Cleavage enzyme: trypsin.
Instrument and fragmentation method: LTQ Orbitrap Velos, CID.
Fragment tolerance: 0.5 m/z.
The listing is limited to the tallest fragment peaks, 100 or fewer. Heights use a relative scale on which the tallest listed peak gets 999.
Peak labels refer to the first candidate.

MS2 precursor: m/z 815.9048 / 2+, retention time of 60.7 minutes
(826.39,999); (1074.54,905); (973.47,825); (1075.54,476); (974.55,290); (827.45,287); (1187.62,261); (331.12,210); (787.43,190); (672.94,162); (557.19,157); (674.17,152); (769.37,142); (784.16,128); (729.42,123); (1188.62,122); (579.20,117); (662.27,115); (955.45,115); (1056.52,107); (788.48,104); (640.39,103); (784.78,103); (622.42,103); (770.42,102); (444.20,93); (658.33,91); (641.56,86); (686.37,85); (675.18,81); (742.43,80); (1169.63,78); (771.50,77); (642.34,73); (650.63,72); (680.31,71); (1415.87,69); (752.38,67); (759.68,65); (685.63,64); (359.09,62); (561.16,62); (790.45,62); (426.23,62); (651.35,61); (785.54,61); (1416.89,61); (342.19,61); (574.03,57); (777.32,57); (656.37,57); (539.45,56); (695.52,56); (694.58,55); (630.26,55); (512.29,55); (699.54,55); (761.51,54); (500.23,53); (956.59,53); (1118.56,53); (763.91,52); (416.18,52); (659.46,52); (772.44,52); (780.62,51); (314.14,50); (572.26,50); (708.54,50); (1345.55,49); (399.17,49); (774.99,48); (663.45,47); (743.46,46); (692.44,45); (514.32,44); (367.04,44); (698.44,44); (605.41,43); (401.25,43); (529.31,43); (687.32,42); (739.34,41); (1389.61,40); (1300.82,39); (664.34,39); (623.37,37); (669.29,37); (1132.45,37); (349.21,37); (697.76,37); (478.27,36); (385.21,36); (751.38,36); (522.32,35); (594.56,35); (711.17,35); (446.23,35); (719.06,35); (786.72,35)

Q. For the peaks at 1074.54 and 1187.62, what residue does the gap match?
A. A difference of 113.08 is observed; it matches leucine or isoleucine (L/I), residue mass 113.08.

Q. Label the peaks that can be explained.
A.
385.21 → y_3 +HTK
514.32 → y_4 +E
729.42 → y_6 +SQ
826.39 → y_7 +P
973.47 → y_8 +F
1074.54 → y_9 +T
1187.62 → y_10 +L
331.12 → b_3 +SQD
444.20 → b_4 +L
557.19 → b_5 +L
658.33 → b_6 +T
955.45 → y_8-H2O
1056.52 → y_9-H2O
1169.63 → y_10-H2O
314.14 → b_3-NH3
426.23 → b_4-H2O
640.39 → b_6-H2O
787.43 → b_7-H2O
416.18 → a_4
529.31 → a_5
630.26 → a_6
788.48 → b_7-H2O 13C
827.45 → y_7 13C
956.59 → y_8-H2O 13C
974.55 → y_8 13C
1075.54 → y_9 13C
1188.62 → y_10 13C

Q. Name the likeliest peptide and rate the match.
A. SQDLLTFPSQEHTK [very high, 99%]

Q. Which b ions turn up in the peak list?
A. b3, b4, b5 and b6.